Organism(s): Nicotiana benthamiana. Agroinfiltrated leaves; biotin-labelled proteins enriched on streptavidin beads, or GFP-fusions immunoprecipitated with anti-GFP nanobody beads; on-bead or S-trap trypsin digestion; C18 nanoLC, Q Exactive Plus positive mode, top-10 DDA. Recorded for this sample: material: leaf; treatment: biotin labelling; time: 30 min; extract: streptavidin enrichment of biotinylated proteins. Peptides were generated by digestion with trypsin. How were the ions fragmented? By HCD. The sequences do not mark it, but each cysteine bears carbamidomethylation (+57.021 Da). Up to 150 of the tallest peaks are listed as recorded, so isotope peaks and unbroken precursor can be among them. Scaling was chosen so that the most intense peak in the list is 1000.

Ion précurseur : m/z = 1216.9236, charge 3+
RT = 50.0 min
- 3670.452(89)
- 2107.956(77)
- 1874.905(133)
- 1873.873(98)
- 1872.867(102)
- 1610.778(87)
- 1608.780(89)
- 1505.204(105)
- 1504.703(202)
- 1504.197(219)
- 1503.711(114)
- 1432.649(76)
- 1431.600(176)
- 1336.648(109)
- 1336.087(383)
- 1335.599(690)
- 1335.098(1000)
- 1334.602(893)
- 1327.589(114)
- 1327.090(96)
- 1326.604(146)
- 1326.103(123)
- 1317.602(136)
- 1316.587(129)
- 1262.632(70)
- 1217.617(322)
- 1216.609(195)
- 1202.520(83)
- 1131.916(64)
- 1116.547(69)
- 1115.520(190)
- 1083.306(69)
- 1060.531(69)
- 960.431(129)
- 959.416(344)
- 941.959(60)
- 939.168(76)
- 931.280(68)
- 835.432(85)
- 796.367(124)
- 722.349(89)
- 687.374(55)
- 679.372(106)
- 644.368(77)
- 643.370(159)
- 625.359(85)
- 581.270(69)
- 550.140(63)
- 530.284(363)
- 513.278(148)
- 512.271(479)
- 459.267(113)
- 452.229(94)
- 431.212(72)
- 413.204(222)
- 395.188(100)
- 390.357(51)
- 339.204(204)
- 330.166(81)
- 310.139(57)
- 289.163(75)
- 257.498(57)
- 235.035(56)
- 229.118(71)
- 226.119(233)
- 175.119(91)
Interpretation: DITTVIPQIPPDNANIIECIDNSGVYTNEYGGR
Assignment confidence: confident, 99%
PTMs: only the fixed ones; Molecular formula: C157H246N42O56S; Theoretical neutral mass: 3647.7414 Da; Precursor mass error: +2.1 ppm; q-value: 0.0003; Source protein: Desmoglein-1 (DSG1, Q02413); Position in protein: 608-640; Stretches of unproven order: D1-I2, P7-I9, P10-I20, G24-V25, T27-N28
Fragment ions: 175.119 -> y1; 289.163 -> y3; 452.229 -> y4; 581.270 -> y5; 796.367 -> y7; 959.416 -> y8; 1115.520 -> y10; 1202.520 -> y11; 1316.587 -> y12; 1431.600 -> y13; 1334.602 -> y24²⁺; 1503.711 -> y27²⁺; 229.118 -> b2; 330.166 -> b3; 431.212 -> b4; 530.284 -> b5; 643.370 -> b6; 1326.103 -> y24-NH3²⁺; 413.204 -> b4-H2O; 512.271 -> b5-H2O; 625.359 -> b6-H2O; 226.119 -> internal PQ; 310.139 -> internal PPD; 339.204 -> internal IPQ; 513.278 -> b5-H2O M+1; 644.368 -> b6 M+1; 1317.602 -> y12 M+1; 1326.604 -> y24-NH3²⁺ M+1; 1335.098 -> y24²⁺ M+1; 1335.599 -> y24²⁺ M+2